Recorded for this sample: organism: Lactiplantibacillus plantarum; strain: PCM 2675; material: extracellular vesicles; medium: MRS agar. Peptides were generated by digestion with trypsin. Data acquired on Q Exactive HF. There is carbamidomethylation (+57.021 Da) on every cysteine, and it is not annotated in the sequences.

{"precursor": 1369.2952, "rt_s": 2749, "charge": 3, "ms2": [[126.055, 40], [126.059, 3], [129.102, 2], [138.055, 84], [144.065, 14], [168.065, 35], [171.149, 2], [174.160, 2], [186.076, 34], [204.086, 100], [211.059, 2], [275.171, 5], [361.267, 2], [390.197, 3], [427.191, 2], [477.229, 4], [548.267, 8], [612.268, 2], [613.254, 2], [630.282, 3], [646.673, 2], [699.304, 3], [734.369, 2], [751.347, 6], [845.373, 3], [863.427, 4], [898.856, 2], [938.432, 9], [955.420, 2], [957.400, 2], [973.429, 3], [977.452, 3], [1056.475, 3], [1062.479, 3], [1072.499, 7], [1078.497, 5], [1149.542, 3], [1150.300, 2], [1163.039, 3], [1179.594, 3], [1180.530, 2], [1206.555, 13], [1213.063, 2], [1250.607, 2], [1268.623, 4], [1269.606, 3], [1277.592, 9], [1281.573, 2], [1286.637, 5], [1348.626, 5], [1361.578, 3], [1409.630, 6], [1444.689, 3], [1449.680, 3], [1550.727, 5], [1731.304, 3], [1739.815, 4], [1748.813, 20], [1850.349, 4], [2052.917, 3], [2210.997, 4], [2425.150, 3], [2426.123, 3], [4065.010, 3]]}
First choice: GNSAASAASQQVTLSAGSQTETTAAGATDQSVASDGAK with O-linked sugar of composition HexNAc3 (+609.238 Da); the site is not settled [0.90]
Peak annotations:
m/z 129.102: y1-H2O
m/z 138.055: oxonium HexNAc fragment
m/z 144.065: oxonium HexNAc fragment
m/z 168.065: oxonium HexNAc-2H2O
m/z 186.076: oxonium HexNAc-H2O
m/z 204.086: oxonium HexNAc
m/z 275.171: y3
m/z 390.197: y4
m/z 477.229: y5
m/z 548.267: y6
m/z 612.268: b8-H2O
m/z 613.254: b8-NH3
m/z 630.282: b8
m/z 699.304: b9-H2O
m/z 734.369: y8
m/z 845.373: b10
m/z 955.420: b11-H2O
m/z 973.429: b11
m/z 977.452: y10
m/z 1062.479: y23++
m/z 1072.499: b12
m/z 1078.497: y11
m/z 1149.542: y12
m/z 1206.555: y13
m/z 1213.063: y26++
m/z 1268.623: b14-H2O
m/z 1269.606: b14-NH3
m/z 1277.592: y14
m/z 1286.637: b14
m/z 1348.626: y15
m/z 1444.689: b16
m/z 1449.680: y16
m/z 1550.727: y17
m/z 1748.813: Y0++
m/z 1850.349: Y1++
m/z 2052.917: y22
m/z 2210.997: y24
m/z 2425.150: y26